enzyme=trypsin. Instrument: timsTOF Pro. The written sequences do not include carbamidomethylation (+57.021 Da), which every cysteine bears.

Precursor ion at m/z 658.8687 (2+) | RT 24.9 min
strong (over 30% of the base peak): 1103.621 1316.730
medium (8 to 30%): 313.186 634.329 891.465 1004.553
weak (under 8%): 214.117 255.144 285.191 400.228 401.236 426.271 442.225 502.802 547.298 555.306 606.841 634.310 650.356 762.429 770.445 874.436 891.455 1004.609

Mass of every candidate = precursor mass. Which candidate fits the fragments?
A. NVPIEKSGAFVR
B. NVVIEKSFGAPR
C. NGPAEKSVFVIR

Choice B, NVVIEKSFGAPR.

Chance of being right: 0.99
Annotation: 400.228 -> y(4); 547.298 -> y(5); 634.329 -> y(6); 762.429 -> y(7); 891.465 -> y(8); 1004.553 -> y(9); 1103.621 -> y(10); 214.117 -> b(2); 313.186 -> b(3); 426.271 -> b(4); 555.306 -> b(5); 770.445 -> b(7); 255.144 -> y(2)-NH3; 874.436 -> y(8)-NH3; 285.191 -> a(3); 650.356 -> p-NH3++; 1316.730 -> p